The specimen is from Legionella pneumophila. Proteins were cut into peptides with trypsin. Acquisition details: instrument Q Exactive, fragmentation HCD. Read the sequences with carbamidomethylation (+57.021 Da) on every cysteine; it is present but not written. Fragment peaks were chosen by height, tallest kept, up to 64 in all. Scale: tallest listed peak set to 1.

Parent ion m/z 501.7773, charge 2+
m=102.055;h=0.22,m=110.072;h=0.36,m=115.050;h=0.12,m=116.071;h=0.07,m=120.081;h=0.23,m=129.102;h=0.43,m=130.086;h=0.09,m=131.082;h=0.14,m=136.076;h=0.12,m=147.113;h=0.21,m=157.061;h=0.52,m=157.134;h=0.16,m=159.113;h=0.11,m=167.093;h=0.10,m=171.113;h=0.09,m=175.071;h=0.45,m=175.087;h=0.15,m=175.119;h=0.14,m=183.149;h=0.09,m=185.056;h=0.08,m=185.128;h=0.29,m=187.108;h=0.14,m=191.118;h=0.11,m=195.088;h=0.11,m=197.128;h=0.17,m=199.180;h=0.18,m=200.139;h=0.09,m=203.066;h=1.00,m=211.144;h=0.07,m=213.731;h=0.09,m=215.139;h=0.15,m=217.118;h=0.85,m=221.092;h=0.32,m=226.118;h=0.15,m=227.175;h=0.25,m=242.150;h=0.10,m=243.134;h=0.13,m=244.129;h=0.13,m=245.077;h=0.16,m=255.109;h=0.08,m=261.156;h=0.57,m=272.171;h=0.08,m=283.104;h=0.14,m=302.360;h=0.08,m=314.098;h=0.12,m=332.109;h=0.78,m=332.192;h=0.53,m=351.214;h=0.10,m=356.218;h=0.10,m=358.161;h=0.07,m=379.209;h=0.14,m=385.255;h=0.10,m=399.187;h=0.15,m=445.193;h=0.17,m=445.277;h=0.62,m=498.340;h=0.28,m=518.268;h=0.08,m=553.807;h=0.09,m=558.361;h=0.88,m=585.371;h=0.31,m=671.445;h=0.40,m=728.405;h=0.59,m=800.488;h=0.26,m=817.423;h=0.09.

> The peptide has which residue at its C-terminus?
It is lysine (K).

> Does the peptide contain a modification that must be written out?
No, nothing to report.

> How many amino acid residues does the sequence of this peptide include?
The peptide has 9 residues.

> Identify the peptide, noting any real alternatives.
1. SDEIILANK [secure, 99%]

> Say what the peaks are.
b2 203.066 | y5 558.361 | b3 332.109 | y4 445.277 | y2 261.156 | y3 332.192 | a2 175.071 | y1-H2O 129.102 | y6 671.445 | internal LA 185.128 | y7 800.488 | internal II 227.175 | immonium E 102.055 | y1 147.113 | internal II-CO 199.180 | b4 445.193 | internal LA-CO 157.134 | internal DE 245.077 | internal EI-CO 215.139 | internal EI 243.134 | y2-NH3 244.129 | b3-H2O 314.098 | internal EII 356.218 | y1-NH3 130.086 | b2-H2O 185.056 | internal DEI 358.161

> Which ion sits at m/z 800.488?
Ion y7 is the peak at m/z 800.488: the last 7 residues (EIILANK), charge 1+.

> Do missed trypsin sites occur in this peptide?
None.

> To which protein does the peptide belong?
Alkaline phosphatase family protein (JBJ86_07680, A0AAN5T1J1), residues 148 to 156 (shared; other genes: 3).